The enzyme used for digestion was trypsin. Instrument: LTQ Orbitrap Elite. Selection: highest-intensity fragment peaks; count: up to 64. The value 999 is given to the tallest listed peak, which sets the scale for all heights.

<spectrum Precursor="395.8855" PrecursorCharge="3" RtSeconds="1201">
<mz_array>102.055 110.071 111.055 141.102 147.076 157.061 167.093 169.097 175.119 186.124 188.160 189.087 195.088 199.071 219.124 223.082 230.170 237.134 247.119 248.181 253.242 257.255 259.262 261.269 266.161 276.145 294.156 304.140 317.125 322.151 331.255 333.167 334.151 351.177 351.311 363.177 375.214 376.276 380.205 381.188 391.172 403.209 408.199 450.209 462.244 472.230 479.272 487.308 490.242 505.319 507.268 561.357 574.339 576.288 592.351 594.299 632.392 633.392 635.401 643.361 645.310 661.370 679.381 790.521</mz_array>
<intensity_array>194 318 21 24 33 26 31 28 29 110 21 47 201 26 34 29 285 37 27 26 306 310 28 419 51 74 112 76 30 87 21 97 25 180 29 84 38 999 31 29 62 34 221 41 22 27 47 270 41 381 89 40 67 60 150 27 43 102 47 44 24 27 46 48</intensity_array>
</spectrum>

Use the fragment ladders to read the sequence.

For the precursor at m/z 395.8855 in charge state 3+, the neutral mass is 1184.635 Da.

The y ladder begins at 19.018 (water plus a proton) and is read from the C-terminus:
y1 376.276: +357.258 = K(+229.16)
y2 505.319: +129.043 = E
y3 592.351: +87.032 = S
y4 679.381: +87.030 = S
Gap from the last y ion to MH+: 506.26 = a gap of unknown composition

b ladder as read from the N-terminus, with a proton (1.007) as the base:
b? 351.177: +350.170 = a gap of unknown composition
b? 408.199: +57.022 = G
b? 507.268: +99.069 = V
b? 594.299: +87.031 = S
Spacing between the final b ion and MH+ minus water: 573.33 = a gap of unknown composition

What the steps support is <350.170>GVSSEK(tmt); they leave the rest open.

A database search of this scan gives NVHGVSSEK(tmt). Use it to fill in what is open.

350.170 = NVH (calculated 350.170)
Its calculated mass is 1184.635 Da, and the precursor gives 1184.635.

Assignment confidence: 99%
Fragment assignments: y_1+ = 376.276, y_2+ = 505.319, H immonium = 110.071, whole tag = 230.170, y_2-H2O+ = 487.308, b_4+ = 408.199, internal-HG = 195.088, E immonium = 102.055, b_3+ = 351.177, y_3+ = 592.351, internal-VHG = 294.156, a_2+ = 186.124, b_3-H2O+ = 333.167, b_5+ = 507.268, y_3-H2O+ = 574.339, b_4-NH3+ = 391.172, b_6-H2O+ = 576.288, a_5+ = 479.272, y_4+ = 679.381, b_5-NH3+ = 490.242, internal-VH = 237.134, internal-HG-CO = 167.093, a_4+ = 380.205, internal-HGVS = 381.188, b_6+ = 594.299, y_4-H2O+ = 661.370, b_3-NH3+ = 334.151